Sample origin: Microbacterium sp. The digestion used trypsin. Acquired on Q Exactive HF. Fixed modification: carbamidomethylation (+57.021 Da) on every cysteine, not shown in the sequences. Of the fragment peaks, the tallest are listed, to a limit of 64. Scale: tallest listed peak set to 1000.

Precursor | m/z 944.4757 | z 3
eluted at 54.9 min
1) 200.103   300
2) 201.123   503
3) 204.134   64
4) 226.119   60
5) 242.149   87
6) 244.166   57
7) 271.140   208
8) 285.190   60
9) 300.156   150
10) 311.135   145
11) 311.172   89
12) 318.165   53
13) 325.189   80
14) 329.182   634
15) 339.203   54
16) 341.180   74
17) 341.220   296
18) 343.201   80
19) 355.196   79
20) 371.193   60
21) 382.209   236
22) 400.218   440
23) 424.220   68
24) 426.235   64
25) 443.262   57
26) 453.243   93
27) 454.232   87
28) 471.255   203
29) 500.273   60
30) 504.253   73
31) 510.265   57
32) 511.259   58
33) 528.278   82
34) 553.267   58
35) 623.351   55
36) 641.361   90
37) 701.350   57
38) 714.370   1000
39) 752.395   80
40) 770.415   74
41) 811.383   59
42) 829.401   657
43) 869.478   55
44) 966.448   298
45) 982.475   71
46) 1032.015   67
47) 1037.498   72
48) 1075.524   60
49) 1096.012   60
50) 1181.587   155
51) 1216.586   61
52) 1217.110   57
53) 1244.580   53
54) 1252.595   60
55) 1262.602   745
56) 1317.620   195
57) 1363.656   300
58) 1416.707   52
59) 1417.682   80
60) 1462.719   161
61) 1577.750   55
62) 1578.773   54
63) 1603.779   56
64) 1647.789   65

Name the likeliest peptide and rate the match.
SLQAAGLEVGSIQDVTPQAHN[Deamidated]GCRPPK
Certainty: confident
Other contenders: none close

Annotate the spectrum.
200.103 -> int(QA), 201.123 -> b2, 226.119 -> int(PQ), 242.149 -> int(LQ), 244.166 -> y2, 271.140 -> int(QAA), 300.156 -> int(GLE), 311.172 -> b3-H2O, 329.182 -> b3, 341.220 -> y3, 371.193 -> int(AGLE), 382.209 -> b4-H2O, 400.218 -> b4, 426.235 -> int(VTPQ), 443.262 -> a5, 453.243 -> b5-H2O, 454.232 -> b5-NH3, 471.255 -> b5, 510.265 -> b6-H2O, 511.259 -> b6-NH3, 528.278 -> b6, 623.351 -> b7-H2O, 641.361 -> b7, 714.370 -> y6, 752.395 -> b8-H2O, 770.415 -> b8, 829.401 -> y7, 869.478 -> b9, 966.448 -> y8, 1037.498 -> y9, 1216.586 -> y23++, 1262.602 -> y11, 1363.656 -> y12, 1462.719 -> y13, 1577.750 -> y14

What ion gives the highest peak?
Identity of m/z 714.370: y6 - the last 6 residues (GCRPPK), charge 1+.

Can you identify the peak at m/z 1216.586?
The ion y23++ accounts for m/z 1216.586: the last 23 residues (AGLEVGSIQDVTPQAHNGCRPPK), charge 2+.

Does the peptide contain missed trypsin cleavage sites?
It has none.